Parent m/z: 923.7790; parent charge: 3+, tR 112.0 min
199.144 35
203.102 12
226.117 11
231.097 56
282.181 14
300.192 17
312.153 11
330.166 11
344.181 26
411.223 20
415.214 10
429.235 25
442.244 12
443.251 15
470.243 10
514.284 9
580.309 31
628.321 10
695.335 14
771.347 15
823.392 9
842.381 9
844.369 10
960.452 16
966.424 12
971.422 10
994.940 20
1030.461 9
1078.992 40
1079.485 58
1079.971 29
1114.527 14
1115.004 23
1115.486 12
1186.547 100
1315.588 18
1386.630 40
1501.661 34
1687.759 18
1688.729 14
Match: VVTEIAPAGPFWDAEPEHQDYLER, confident
Modifications: none
Chemical formula: C126H181N31O40
Calculated monoisotopic mass: 2768.3082 Da
Precursor error: +2.5 ppm
Intensity explained: 78%
Backbone bonds with an ion: 16 of 23
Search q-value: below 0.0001
Source protein: Peptide methionine sulfoxide reductase MsrA (msrA, Q1LEK7)
Position in protein: 125-148
Observed mass: 2768.315 Da
What each peak is: 199.144 is b2, 203.102 is internal-TE-CO, 226.117 is internal-PAG, 231.097 is internal-TE, 282.181 is b3-H2O, 300.192 is b3, 312.153 is internal-VTE-H2O, 330.166 is internal-VTE, 344.181 is internal-TEI, 411.223 is b4-H2O, 429.235 is b4, 443.251 is internal-VTEI, 470.243 is internal-PAGPF, 580.309 is y4, 695.335 is y5, 823.392 is y6, 844.369 is y13++, 960.452 is y7, 966.424 is y15++, 994.940 is y16++, 1030.461 is y17++, 1078.992 is y18++, 1079.485 is y18++ 13C, 1186.547 is y9, 1315.588 is y10, 1386.630 is y11, 1501.661 is y12

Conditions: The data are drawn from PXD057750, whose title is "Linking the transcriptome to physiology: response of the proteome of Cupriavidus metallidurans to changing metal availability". Organism: Cupriavidus metallidurans CH34. The sample: medium: Tris-buffered mineral salt medium with sodium gluconate. The protease here was trypsin. Instrument used: Orbitrap Exploris 480. Fragmentation used: HCD.